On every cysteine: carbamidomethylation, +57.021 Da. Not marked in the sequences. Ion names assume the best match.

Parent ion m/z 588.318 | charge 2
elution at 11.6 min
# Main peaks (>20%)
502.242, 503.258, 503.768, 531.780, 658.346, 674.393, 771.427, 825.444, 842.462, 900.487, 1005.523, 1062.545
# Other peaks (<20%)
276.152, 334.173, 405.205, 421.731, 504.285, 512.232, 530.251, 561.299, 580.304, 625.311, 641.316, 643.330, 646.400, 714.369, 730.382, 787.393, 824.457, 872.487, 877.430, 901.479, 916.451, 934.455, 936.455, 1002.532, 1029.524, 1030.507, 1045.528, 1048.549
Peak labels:
ion	m/z
y2+ +EK	276.152
y4+ +PQ(deam)	502.242
y5+ +R	658.346
y6+ +L	771.427
y7+ +A	842.462
y7++	421.731
y8+ +Y	1005.523
y8++	503.258
y9+ +G	1062.545
y9++	531.780
b3+ +LGY	334.173
b4+ +A	405.205
b6+ +LR	674.393
b8+ +PQ(deam)	900.487
b9+ +E	1029.524
y5-NH3+	641.316
y7-H2O+	824.457
y7-NH3+	825.444
y9-NH3+	1045.528
a6+	646.400
a8+	872.487
internal-YALR	504.285
Peptide call: LGYALRPQ(deam)EK, 98%
Chemical formula: C53H86N14O16; Cleavages seen: 8 of 9; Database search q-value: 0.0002; Observed mass: 1174.621 Da; Order not shown by the fragments: P7-Q8

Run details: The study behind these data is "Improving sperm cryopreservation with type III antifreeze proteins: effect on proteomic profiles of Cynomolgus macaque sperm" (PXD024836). The sample: organism: Macaca fascicularis; material: sperm. Peptides were produced with trypsin as the protease. Note that the instrument was timsTOF Pro.